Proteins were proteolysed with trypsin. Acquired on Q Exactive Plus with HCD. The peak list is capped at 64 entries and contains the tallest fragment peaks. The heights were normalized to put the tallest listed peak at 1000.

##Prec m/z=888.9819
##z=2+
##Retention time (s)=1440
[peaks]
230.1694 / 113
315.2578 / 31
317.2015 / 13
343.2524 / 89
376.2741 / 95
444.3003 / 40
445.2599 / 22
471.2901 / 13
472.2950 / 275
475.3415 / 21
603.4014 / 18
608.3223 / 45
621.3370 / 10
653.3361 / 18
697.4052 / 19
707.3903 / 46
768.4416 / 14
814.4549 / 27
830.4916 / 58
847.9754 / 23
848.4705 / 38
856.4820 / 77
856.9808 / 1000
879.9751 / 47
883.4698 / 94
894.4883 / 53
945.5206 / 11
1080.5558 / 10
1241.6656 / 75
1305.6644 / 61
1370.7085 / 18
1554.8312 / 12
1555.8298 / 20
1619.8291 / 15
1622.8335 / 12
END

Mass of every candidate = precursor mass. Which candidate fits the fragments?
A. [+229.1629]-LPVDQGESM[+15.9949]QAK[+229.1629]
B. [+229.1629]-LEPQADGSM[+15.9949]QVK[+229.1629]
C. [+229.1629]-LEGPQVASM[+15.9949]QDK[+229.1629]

Answer B: [+229.1629]-LEPQADGSM[+15.9949]QVK[+229.1629]. Matched b and y ions by option: 2 for A, 12 for B and 5 for C.

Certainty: almost certain, 99%
Peak labels: p-CH4SO^2+ (856.9808), b2 (472.2950), whole tag (230.1694), y1 (376.2741), b6 (883.4698), b1 (343.2524), y10-CH4SO (1241.6656), y10 (1305.6644), y6-CH4SO (830.4916), y6 (894.4883), p-H2O^2+ (879.9751), a2 (444.3003), a1 (315.2578), y2 (475.3415), b4 (697.4052), y11-CH4SO (1370.7085), y10^2+ (653.3361), y3 (603.4014), b5 (768.4416), y7-CH4SO (945.5206), y8 (1080.5558), y10-CH4SO^2+ (621.3370)